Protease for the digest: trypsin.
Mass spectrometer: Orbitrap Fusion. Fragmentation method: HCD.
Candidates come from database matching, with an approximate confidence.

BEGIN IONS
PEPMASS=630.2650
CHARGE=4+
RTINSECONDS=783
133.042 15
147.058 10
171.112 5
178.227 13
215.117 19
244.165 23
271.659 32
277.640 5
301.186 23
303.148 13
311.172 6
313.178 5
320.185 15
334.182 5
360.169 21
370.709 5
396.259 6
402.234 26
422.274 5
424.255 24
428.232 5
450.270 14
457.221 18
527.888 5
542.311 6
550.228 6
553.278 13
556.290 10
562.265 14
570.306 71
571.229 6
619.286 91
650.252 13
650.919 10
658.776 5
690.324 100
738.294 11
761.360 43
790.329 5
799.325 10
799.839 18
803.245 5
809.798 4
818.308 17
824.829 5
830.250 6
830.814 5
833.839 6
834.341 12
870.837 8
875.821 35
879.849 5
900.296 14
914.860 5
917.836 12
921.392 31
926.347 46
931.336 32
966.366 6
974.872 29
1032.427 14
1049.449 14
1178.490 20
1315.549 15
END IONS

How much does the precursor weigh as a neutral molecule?
(m/z − 1.00728) × 4 = 2517.031 Da.

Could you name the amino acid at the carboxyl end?
Lysine (K)

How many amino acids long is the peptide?
Its length is 22 residues.

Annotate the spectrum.
244.165 y2; 301.186 y3; 402.234 y4; 562.265 y5; 619.286 y6; 690.324 y7; 761.360 y8; 921.392 y9; 1049.449 y10; 1178.490 y11; 1315.549 y12; 738.294 y13++; 818.308 y14++; 875.821 y15++; 926.347 y16++; 974.872 y17++; 650.252 y17+++; 303.148 b2; 360.169 b3; 457.221 b4; 570.306 b5; 334.182 b6++; 799.325 b13++; 914.860 b15++; 1032.427 y10-NH3; 809.798 y14-NH3++; 917.836 y16-NH3++; 966.366 y17-NH3++; 553.278 b5-NH3; 790.329 b13-H2O++; 870.837 b14-NH3++; 133.042 a1; 542.311 a5

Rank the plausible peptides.
C[Carbamidomethyl]K[Methyl]GPLPTDC[Carbamidomethyl]C[Carbamidomethyl]HEQC[Carbamidomethyl]AAGC[Carbamidomethyl]TGPK
Estimated confidence: 0.90

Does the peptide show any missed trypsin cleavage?
None.

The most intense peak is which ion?
m/z 690.324 is assigned as y7, that is, the last 7 residues (AGCTGPK), charge 1+.

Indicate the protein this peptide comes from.
Receptor tyrosine-protein kinase erbB-2 (ERBB2, P04626), residues 227 to 248.

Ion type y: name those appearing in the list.
y2, y3, y4, y5, y6, y7, y8, y9, y10, y11, y12, y13, y14, y15, y16 and y17.